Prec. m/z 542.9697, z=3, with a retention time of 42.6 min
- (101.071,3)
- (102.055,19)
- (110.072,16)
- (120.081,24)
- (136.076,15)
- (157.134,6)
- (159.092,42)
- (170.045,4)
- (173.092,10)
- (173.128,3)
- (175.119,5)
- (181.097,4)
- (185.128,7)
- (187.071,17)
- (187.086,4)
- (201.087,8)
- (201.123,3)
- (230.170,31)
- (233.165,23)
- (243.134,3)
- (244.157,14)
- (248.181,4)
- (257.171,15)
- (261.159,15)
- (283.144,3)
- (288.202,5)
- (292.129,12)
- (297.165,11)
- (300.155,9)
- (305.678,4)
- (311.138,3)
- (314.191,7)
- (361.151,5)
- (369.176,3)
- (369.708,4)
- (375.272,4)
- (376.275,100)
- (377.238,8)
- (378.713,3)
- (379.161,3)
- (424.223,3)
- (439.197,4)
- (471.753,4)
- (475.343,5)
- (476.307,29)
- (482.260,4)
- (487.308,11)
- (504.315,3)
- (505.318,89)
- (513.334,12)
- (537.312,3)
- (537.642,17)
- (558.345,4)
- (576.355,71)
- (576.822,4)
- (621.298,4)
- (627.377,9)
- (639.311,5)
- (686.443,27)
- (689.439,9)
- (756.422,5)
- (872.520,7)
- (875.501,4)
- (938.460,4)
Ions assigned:
* 101.071 = Q immonium
* 102.055 = E immonium
* 120.081 = F immonium
* 136.076 = Y immonium
* 157.134 = int. LA-CO
* 173.092 = int. AE-CO
* 173.128 = int. SL-CO
* 185.128 = int. LA
* 187.071 = int. GE
* 201.087 = int. AE
* 201.123 = int. SL
* 230.170 = intact tag
* 233.165 = a_2
* 243.134 = int. EL
* 244.157 = y_2-H2O 2+
* 261.159 = b_2
* 283.144 = int. FY-CO
* 292.129 = int. YQ
* 300.155 = int. LGE
* 311.138 = int. FY
* 361.151 = int. YQS-H2O
* 376.275 = y_1
* 379.161 = int. YQS
* 424.223 = b_3
* 439.197 = int. FYQ
* 487.308 = y_2-H2O
* 505.318 = y_2
* 558.345 = y_3-H2O
* 576.355 = y_3
* 621.298 = b_5-H2O
* 639.311 = b_5
* 689.439 = y_4
* 875.501 = y_6
* 938.460 = b_8
Sequence: IFYQSLGELAEK(tmt)
How sure: 0.99
Chemical formula: C73[13C]4H120N15[15N]O22
Theoretical neutral mass: 1625.8868 Da
Precursor mass error: +0.3 ppm
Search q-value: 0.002
Source protein: Small ribosomal subunit protein uS7 (rpsG, A0A6P1ZH07)
Protein positions: 42-53
Protein's organism: Oceanidesulfovibrio marinus
Measured neutral mass: 1625.887 Da
Order not fixed by the main ion series: I1-F2, Q4-S5, G7-E8

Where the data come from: Source organism: Oceanidesulfovibrio marinus. Recorded for this sample: run type: fraction series; strain: CS1; material: cells. Proteins were digested with trypsin. Instrument used: Q Exactive Plus. Fragmentation used: HCD.